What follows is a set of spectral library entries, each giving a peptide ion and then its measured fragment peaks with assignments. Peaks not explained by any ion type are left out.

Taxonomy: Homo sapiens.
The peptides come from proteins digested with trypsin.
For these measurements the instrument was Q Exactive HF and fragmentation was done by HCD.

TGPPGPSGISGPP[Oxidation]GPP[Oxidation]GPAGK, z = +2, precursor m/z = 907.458
204.133 4 y2
256.127 5 b3
268.128 5 internal-GPP[Oxidation]
372.222 5 y4
429.243 2 y5
436.216 3 internal-PPGPS
493.238 2 internal-PPGPSG
542.291 6 y6
576.276 3 b7-H2O
594.285 4 b7
633.296 4 b8-H2O
639.342 13 y7
696.363 4 y8
746.381 4 b9-H2O
764.391 11 b9
779.894 4 y18(2+)
809.409 5 y9
819.415 4 y19-H2O(2+)
828.419 100 y19(2+)
833.411 2 b10-H2O
851.418 3 b10
856.928 5 y20(2+)
890.430 3 b11-H2O
898.447 8 precursor-H2O(2+)
963.484 15 y11
1050.517 27 y12
1163.599 5 y13
1175.562 2 b14
1176.573 3 b14 iso1
1220.622 10 y14
1558.779 21 y18
Estimated confidence: 0.90